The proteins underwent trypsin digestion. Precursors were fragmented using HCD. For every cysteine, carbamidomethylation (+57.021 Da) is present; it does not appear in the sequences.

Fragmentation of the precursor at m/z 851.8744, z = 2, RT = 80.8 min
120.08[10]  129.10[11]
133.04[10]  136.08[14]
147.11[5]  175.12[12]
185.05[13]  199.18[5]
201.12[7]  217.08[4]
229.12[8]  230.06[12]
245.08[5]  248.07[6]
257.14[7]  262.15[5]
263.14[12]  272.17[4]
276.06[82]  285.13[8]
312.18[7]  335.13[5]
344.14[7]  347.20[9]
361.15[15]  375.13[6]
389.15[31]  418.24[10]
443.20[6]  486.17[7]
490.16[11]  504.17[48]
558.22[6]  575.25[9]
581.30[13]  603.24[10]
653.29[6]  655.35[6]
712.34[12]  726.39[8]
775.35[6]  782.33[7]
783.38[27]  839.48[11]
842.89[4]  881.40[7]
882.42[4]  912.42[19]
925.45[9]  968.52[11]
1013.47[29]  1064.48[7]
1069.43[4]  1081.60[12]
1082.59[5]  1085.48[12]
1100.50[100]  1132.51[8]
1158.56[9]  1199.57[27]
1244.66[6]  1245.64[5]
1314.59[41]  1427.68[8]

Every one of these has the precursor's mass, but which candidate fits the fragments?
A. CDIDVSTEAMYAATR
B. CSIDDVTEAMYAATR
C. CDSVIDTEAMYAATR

A, i.e. CDIDVSTEAMYAATR.

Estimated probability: 99%
Annotated peaks: a1 (133.04) | immonium Y (136.08) | y1 (175.12) | int. DI-CO (201.12) | int. DI (229.12) | a2 (248.07) | b2 (276.06) | int. DID (344.14) | y3 (347.20) | a3 (361.15) | b3 (389.15) | y4 (418.24) | b4-H2O (486.17) | b4 (504.17) | a5 (575.25) | y5 (581.30) | b5 (603.24) | y6 (712.34) | y7 (783.38) | y8 (912.42) | y9 (1013.47) | y10 (1100.50) | y11 (1199.57) | y12 (1314.59) | y13 (1427.68)